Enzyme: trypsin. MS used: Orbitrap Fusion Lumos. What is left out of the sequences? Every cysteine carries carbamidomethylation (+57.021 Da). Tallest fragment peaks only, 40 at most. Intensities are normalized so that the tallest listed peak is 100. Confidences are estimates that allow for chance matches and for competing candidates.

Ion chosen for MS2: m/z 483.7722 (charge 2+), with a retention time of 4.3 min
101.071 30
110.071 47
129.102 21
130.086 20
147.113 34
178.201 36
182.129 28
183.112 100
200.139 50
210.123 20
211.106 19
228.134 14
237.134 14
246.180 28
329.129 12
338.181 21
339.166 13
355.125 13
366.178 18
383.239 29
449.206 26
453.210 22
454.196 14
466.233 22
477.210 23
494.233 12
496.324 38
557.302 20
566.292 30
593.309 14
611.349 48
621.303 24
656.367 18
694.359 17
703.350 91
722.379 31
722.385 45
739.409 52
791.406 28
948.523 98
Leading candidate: QVQDLHVK, confident
Formula: C42H71N13O13
Monoisotopic mass: 965.5294 Da
Error: +0.4 ppm
Share of listed intensity explained: 59%
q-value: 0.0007
Measured neutral mass: 965.530 Da
Stretches of unproven order: Q1-V2
Fragment assignments:
147.11	y1
246.18	y2
383.24	y3
496.32	y4
611.35	y5
739.41	y6
228.13	b2
129.10	y1-18
130.09	y1-17
722.39	y6-17
210.12	b2-18
211.11	b2-17
338.18	b3-18
339.17	b3-17
453.21	b4-18
454.20	b4-17
566.29	b5-18
703.35	b6-18
101.07	a1
200.14	a2
237.13	internal HV
366.18	internal DLH
494.23	internal QDLH
110.07	imm H